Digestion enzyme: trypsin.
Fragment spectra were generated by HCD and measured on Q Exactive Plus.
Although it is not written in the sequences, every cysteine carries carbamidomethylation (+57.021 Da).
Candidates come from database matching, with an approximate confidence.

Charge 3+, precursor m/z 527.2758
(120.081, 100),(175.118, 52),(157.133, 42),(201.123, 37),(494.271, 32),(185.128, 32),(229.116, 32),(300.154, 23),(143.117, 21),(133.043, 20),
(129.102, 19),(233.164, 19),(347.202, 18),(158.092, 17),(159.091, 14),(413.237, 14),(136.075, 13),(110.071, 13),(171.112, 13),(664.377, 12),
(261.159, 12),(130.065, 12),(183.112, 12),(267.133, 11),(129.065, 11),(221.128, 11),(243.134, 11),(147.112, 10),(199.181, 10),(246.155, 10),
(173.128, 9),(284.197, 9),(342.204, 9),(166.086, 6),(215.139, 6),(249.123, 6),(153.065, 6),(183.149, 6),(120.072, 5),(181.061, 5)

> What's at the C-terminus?
R (arginine).

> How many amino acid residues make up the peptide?
It has 14 residues.

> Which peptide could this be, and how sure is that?
IDIALECTGLFTAR
Confidence: confident, 99%

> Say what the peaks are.
mz,ion
120.081,imm. F
133.043,imm. C(cam)
143.117,int GL-CO
157.133,int IA-CO
158.092,y(1)-NH3
171.112,int GL
175.118,y(1)
185.128,int IA
201.123,a(2)
215.139,int LE-CO
221.128,int FT-CO
229.116,b(2)
233.164,int LF-CO
243.134,int LE
246.155,y(2)
249.123,int FT
261.159,int LF
300.154,int DIA
342.204,b(3)
347.202,y(3)
413.237,b(4)
494.271,y(4)
664.377,y(6)